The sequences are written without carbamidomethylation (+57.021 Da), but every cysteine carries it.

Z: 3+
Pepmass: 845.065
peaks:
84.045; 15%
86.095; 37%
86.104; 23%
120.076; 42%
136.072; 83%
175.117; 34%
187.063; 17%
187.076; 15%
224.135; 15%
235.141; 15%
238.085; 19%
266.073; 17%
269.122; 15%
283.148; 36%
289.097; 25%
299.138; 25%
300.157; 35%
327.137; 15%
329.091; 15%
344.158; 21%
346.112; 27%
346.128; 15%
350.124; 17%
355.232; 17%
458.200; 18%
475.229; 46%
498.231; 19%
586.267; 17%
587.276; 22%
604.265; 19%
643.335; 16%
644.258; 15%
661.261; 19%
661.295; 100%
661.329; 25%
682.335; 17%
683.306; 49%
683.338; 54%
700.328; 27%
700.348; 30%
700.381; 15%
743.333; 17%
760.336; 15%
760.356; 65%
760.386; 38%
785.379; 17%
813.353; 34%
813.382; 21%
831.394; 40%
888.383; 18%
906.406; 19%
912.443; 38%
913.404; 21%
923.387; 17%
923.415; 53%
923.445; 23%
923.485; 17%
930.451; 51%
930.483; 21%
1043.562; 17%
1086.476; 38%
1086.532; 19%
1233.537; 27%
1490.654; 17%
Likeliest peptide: QLLCQGMVLADAFYYVGENGER
Reliability: very strong
Runners-up: n/a
Calculated monoisotopic mass: 2532.1777 Da
Backbone bonds with an ion: 14 of 21
Species: Escherichia coli
Measured neutral mass: 2532.173 Da
Fragment annotation: {"E-H2O immonium": 84.05, "L/I immonium": 86.10, "y1": 175.12, "b2-H2O": 224.14, "CQ internal": 289.10, "y3-NH3": 344.16, "b3": 355.23, "y4-NH3": 458.20, "y4": 475.23, "b4-NH3": 498.23, "y5-H2O": 586.27, "y5": 604.27, "b5": 643.34, "y6-NH3": 644.26, "y6": 661.30, "b6-H2O": 682.34, "b6-NH3": 683.31, "b6": 700.35, "y7-NH3": 743.33, "y7": 760.36, "b7-H2O": 813.38, "b7": 831.39, "y8-NH3": 906.41, "b8-H2O": 912.44, "y8": 923.42, "b8": 930.45, "y9": 1086.48, "y10": 1233.54, "y13": 1490.65}

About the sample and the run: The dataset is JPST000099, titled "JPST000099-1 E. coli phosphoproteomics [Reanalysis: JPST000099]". The sample derives from Escherichia coli. Proteins were proteolysed with trypsin. Instrument | TripleTOF 5600.